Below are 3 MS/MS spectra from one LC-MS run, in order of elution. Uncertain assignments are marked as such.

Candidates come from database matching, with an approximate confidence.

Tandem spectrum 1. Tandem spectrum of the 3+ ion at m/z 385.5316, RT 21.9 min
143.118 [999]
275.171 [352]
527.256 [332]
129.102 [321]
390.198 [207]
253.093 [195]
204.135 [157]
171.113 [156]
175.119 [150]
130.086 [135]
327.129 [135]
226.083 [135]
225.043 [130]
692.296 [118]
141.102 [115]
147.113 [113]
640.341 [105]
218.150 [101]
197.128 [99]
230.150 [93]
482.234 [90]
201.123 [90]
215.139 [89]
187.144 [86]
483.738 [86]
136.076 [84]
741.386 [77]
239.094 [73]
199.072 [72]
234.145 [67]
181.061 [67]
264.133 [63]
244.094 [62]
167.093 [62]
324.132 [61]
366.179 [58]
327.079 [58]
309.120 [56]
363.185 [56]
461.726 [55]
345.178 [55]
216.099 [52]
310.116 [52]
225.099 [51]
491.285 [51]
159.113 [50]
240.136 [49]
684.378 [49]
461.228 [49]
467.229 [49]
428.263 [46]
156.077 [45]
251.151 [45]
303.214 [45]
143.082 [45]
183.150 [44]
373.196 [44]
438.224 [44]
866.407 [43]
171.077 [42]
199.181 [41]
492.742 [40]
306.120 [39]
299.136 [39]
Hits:
1) GLENTLHD[Carbamidomethyl]AK (60%)
2) GLENTLH[Carbamidomethyl]DAK (10%)
The fragments leave the site open.
Explained peaks for the first candidate: y1-H2O at 129.102, y1-NH3 at 130.086, a2 at 143.118, y1 at 147.113, b2 at 171.113, y2-NH3 at 201.123, y2 at 218.150, y4 2+ at 264.133, y3 at 390.198, y8-H2O 2+ at 483.738, y8 2+ at 492.742, y4 at 527.256, y5 at 640.341, y6 at 741.386

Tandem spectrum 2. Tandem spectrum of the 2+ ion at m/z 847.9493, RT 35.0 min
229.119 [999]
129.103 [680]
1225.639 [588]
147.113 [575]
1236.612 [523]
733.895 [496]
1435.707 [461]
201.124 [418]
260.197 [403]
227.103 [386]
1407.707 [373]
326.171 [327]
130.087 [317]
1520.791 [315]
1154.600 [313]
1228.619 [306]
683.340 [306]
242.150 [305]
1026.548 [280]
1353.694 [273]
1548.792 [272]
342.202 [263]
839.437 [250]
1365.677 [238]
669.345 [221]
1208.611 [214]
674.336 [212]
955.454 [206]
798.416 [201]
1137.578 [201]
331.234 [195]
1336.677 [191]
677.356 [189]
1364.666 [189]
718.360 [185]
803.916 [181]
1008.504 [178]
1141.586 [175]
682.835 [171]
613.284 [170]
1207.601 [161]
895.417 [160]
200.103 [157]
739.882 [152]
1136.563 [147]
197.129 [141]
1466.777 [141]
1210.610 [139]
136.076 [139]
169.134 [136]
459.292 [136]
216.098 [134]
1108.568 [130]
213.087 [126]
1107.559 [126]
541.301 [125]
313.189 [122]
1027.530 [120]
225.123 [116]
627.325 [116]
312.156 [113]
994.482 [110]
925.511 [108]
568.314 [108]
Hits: unassigned

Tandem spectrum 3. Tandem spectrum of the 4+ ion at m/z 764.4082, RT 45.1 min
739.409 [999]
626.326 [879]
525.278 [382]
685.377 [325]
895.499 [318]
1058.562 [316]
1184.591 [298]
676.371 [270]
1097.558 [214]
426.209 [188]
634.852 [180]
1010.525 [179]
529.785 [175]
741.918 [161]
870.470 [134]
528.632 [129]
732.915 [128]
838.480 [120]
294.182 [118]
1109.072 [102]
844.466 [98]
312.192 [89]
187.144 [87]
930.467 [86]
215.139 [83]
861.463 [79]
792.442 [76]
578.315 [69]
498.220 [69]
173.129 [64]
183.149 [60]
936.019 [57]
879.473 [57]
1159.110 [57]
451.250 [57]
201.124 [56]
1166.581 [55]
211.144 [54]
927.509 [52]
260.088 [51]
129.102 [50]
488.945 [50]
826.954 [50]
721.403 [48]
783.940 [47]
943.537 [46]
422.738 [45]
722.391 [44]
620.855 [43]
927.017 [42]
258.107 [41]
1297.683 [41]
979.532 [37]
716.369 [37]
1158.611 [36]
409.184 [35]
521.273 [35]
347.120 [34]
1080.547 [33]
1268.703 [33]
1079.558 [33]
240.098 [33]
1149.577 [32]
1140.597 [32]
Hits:
1) KYRIPADVDPLTITSSLSSDGVLTVN[Ammonia-loss]GPR (70%)
Explained peaks: internal SL-CO at 173.129, internal IP-CO at 183.149, internal LT-CO at 187.144, internal SL at 201.124, internal IP at 211.144, internal LT at 215.139, internal SDG at 260.088, internal PLT-H2O at 294.182, internal PLT at 312.192, internal SSDG at 347.120, y4-NH3 at 409.184, b7 2+ at 422.738, y4 at 426.209, internal PADVD at 498.220, b9-NH3 2+ at 521.273, y5 at 525.278, b14 3+ at 528.632, b9 2+ at 529.785, b10 2+ at 578.315, y6 at 626.326, b11 2+ at 634.852, b12-H2O 2+ at 676.371, b12 2+ at 685.377, y7-H2O at 721.403, b13-H2O 2+ at 732.915, y7 at 739.409, b13 2+ at 741.918, b14 2+ at 792.442, b15-H2O 2+ at 826.954, y8 at 838.480, b7 at 844.466, b16-H2O 2+ at 870.470, b16 2+ at 879.473, y9 at 895.499, b17-H2O 2+ at 927.017, b17-NH3 2+ at 927.509, b17 2+ at 936.019, b8 at 943.537, b18 2+ at 979.532, y10 at 1010.525, b9 at 1058.562, y11 at 1097.558, b21 2+ at 1109.072, b22 2+ at 1158.611, b22 2+ isotope at 1159.110, y12-H2O at 1166.581, y12 at 1184.591, b11 at 1268.703, y13 at 1297.683

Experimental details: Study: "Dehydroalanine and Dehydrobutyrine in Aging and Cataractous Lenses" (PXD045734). Sample: Homo sapiens. Experimental condition: material: lens fiber cells; extract: urea-insoluble fraction. The proteins had been digested by trypsin. Instrument = Q Exactive; fragmentation = HCD.